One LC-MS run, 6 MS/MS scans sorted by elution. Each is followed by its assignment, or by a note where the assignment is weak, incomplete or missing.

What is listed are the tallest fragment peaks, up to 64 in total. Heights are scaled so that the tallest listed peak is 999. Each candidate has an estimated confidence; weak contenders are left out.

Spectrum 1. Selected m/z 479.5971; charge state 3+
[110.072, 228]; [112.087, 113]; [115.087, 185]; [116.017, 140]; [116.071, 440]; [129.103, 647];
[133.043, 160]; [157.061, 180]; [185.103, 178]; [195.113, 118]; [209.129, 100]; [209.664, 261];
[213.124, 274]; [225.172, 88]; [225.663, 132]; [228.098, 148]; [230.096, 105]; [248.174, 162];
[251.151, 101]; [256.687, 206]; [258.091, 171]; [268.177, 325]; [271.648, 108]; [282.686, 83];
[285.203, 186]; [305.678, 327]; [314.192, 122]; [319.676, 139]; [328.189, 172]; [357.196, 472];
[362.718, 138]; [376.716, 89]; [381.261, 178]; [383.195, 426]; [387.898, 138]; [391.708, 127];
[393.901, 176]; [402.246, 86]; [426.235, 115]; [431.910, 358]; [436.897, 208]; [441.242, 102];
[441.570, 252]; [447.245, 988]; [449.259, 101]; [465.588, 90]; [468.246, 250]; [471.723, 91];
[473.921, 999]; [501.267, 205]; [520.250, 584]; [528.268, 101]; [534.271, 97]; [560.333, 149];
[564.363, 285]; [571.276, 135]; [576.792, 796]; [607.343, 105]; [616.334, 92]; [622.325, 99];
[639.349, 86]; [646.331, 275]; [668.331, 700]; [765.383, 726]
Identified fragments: 116.071 y1+ +P, 391.708 y6++, 471.723 y7++ +C(cam), 520.250 y8++ +P, 576.792 y9++ +L, 436.897 y10+++ +R, 285.203 b2+ +KR, 248.174 b4++ +LP, 328.189 b5++ +C(cam), 376.716 b6++ +P, 258.091 y2-H2O+, 571.276 y4-NH3+, 668.331 y5-NH3+, 765.383 y6-NH3+, 383.195 y6-NH3++, 646.331 y10-NH3++, 268.177 b2-NH3+, 381.261 b3-NH3+, 319.676 b5-NH3++, 473.921 p-NH3+++, 195.113 int PP, 112.087 imm(R-NH3), 133.043 imm(C(cam))
Assignment: KRLPC(cam)PPRRC(cam)P (confidence 0.50); else KRIPC(cam)PPRRC(cam)P (confidence 0.50)
I/L variants: identical fragment masses.
Precursor neutral mass: 1435.769 Da

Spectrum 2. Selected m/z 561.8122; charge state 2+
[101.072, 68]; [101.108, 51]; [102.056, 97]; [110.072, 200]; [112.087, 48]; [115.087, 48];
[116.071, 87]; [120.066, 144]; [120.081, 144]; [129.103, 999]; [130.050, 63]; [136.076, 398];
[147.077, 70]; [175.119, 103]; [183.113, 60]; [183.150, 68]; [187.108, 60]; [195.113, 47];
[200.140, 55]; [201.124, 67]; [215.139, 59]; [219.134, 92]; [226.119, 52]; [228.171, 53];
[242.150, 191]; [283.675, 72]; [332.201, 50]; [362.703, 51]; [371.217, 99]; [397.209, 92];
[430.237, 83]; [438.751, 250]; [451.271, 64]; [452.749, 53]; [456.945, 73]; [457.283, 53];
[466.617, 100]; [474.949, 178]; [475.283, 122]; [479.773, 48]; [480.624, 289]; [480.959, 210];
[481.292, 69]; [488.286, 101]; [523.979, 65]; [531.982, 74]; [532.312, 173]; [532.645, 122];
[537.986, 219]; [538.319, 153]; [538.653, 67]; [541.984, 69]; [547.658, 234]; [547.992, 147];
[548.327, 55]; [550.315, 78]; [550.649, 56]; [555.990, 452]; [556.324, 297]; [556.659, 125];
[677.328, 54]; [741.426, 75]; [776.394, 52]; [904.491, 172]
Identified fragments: 120.066 y1+ +T, 219.134 y2+ +V, 228.171 b2+ +KV, 741.426 b7+, 371.217 b7++, 904.491 b8+ +Y, 452.749 b8++, 102.056 y1-H2O+, 201.124 y2-H2O+, 362.703 b7-NH3++, 101.108 a1+, 136.076 imm(Y)
Assignment: KVKVGNDYVT (confidence 0.90)
Modified residues: none
Error: +1.6 ppm
Matched intensity: 17%
Bond coverage: 4 of 9
Precursor neutral mass: 1121.610 Da

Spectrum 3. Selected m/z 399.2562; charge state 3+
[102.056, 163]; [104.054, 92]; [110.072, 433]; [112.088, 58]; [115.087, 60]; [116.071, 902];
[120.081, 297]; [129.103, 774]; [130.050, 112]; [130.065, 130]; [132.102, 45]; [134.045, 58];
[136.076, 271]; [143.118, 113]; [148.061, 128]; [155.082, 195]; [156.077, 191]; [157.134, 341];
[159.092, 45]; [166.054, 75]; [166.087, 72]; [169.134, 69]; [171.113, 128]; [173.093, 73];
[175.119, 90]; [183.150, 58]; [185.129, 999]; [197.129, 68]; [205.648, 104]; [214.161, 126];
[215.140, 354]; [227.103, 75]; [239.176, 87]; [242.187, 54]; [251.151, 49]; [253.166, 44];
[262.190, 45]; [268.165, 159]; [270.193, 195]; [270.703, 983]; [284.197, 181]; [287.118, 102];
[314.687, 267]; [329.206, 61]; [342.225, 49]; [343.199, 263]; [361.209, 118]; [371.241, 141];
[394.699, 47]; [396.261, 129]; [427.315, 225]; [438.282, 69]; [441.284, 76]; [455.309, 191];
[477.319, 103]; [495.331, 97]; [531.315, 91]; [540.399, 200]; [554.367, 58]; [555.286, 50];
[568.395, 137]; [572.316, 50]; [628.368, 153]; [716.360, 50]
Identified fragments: 134.045 y1+ +D, 361.209 y3+ +KV, 531.315 y5+ +GI, 628.368 y6+ +P, 314.687 y6++, 342.225 b3+ +KRG, 455.309 b4+ +I, 568.395 b5+ +I, 343.199 y3-H2O+, 438.282 b4-NH3+, 427.315 a4+, 540.399 a5+, 112.088 imm(R-NH3)
Assignment: KRGIIPGIKVD (confidence 0.90)
Modified residues: none
Error: +1.6 ppm
Matched intensity: 17%
Bond coverage: 6 of 10
Precursor neutral mass: 1194.747 Da

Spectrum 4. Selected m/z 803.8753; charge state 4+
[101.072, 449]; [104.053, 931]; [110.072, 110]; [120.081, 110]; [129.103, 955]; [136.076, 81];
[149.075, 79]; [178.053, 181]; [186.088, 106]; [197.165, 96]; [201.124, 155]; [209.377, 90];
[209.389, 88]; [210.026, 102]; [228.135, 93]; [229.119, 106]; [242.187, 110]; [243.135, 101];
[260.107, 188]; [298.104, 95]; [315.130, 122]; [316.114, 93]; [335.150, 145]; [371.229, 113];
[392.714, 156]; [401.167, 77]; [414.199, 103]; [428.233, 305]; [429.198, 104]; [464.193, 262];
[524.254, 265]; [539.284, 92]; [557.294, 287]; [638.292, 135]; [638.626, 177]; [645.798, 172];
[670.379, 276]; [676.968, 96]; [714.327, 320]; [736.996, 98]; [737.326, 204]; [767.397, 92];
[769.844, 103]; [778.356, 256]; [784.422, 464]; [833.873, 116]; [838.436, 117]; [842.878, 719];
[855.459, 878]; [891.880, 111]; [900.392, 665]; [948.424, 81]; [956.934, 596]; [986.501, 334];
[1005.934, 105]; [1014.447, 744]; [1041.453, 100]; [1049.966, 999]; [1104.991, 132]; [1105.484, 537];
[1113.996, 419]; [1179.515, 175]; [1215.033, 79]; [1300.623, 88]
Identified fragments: 335.150 y2+ +RC(cam), 464.193 y3+ +E, 524.254 y8++, 645.798 y10++ +NE, 714.327 y11++ +H, 778.356 y12++ +Q, 842.878 y13++ +E, 900.392 y14++ +D, 956.934 y15++ +L, 638.292 y15+++, 1014.447 y16++ +D, 1049.966 y17++ +A, 1113.996 y18++ +Q, 1179.515 y19++ +M, 1215.033 y20++ +A, 242.187 b2+ +KL, 371.229 b3+ +E, 557.294 b5+ +AD, 670.379 b6+ +I, 784.422 b7+ +N, 392.714 b7++, 855.459 b8+ +A, 428.233 b8++, 986.501 b9+ +M, 1300.623 b12+ +QAD, 769.844 y12-NH3++, 833.873 y13-H2O++, 891.880 y14-NH3++, 1005.934 y16-NH3++, 1041.453 y17-NH3++, 1104.991 y18-H2O++, 1105.484 y18-NH3++, 539.284 b5-H2O+, 767.397 b7-NH3+, 838.436 b8-NH3+, 186.088 int NA, 201.124 int DI-CO, 228.135 int IN, 229.119 int DI, 243.135 int LE, 260.107 int MQ, 298.104 int EAD-H2O, 315.130 int QAD, 316.114 int EAD, 414.199 int ADIN, 429.198 int LEAD, 101.072 imm(Q), 104.053 imm(M), 110.072 imm(H), 638.626 y15+++ M+1
Assignment: KLEADINAMQADLDEQHNEVRQAEERC(cam) (confidence 0.99)
Modified residues: carbamidomethylation on C27
Error: +3.1 ppm
Matched intensity: 85%
Bond coverage: 18 of 26
Precursor neutral mass: 3211.472 Da

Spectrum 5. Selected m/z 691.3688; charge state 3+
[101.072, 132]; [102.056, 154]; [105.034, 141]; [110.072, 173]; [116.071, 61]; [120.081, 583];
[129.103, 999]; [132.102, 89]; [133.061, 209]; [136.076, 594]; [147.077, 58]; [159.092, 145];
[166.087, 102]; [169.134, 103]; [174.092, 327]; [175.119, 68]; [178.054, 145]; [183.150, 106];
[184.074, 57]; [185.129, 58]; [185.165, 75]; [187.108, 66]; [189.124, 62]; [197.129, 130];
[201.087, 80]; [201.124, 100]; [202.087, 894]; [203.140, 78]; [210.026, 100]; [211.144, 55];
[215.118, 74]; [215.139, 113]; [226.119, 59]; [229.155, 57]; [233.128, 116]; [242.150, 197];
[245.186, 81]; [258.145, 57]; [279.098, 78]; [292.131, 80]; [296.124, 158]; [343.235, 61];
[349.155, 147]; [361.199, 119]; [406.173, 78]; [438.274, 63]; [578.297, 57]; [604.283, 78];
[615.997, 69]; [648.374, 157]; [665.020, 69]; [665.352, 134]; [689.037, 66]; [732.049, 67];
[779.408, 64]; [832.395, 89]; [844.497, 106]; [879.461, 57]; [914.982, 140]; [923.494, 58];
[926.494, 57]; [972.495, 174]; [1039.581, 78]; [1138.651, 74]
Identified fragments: 175.119 y1+ +R, 361.199 y2+ +W, 604.283 y4+ +NE, 832.395 y6+ +LD, 665.352 y10++, 779.408 y12++ +ID, 879.461 y14++ +TV, 914.982 y15++ +A, 972.495 y16++ +D, 258.145 b5++, 578.297 y9-H2O++, 226.119 b2-H2O+, 102.056 imm(E), 159.092 imm(W)
Assignment: KDATVIDRIIDLDNEWR (confidence 0.90)
Modified residues: none
Error: +7.1 ppm
Matched intensity: 15%
Bond coverage: 9 of 16
Precursor neutral mass: 2071.085 Da

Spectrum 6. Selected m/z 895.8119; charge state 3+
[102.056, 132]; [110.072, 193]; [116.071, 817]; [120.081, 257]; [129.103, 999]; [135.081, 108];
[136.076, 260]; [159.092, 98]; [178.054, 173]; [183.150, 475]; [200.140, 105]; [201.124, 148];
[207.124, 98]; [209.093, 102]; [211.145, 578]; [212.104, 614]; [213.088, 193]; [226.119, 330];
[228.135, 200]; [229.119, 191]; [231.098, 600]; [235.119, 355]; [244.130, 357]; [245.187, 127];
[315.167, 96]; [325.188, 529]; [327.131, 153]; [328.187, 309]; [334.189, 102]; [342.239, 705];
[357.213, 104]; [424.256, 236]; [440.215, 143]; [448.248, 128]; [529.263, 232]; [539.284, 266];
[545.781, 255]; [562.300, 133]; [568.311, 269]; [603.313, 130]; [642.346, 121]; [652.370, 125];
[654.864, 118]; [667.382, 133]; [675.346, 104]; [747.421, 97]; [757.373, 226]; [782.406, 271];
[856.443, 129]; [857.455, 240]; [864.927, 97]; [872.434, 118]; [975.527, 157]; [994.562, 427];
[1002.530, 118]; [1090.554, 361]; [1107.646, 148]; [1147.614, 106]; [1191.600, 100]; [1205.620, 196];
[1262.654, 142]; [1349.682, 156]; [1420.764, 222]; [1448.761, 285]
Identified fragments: 116.071 y1+ +P, 231.098 y2+ +D, 872.434 y8+, 1205.620 y11+ +PHV, 603.313 y11++, 244.130 b2+ +KD, 568.311 b5+ +PNI, 667.382 b6+ +V, 334.189 b6++, 782.406 b7+ +D, 448.248 b8++ +L, 994.562 b9+ +V, 1107.646 b10+ +L, 654.864 b12++ +NS, 213.088 y2-H2O+, 1090.554 y10-H2O+, 545.781 y10-H2O++, 226.119 b2-H2O+, 325.188 b6-H2O++, 315.167 int LNS, 327.131 int DPN, 328.187 int IVD, 357.213 int KEV, 424.256 int PNIV, 440.215 int DPNI, 539.284 int PNIVD, 562.300 int PHVID, 652.370 int PNIVDL, 102.056 imm(E), 110.072 imm(H)
Assignment: KDPNIVDLVLNSATPHVIDGKEVDP (confidence 0.99)
Modified residues: none
Error: +4.4 ppm
Matched intensity: 48%
Bond coverage: 12 of 24
Precursor neutral mass: 2684.414 Da

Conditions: The specimen is from Macrostomum lignano. Conditions of this sample: strain: DV1; material: tail tissue; extract: deglycosylated. The protease here was Lys-N. Precursors were fragmented using HCD; instrument: Q Exactive.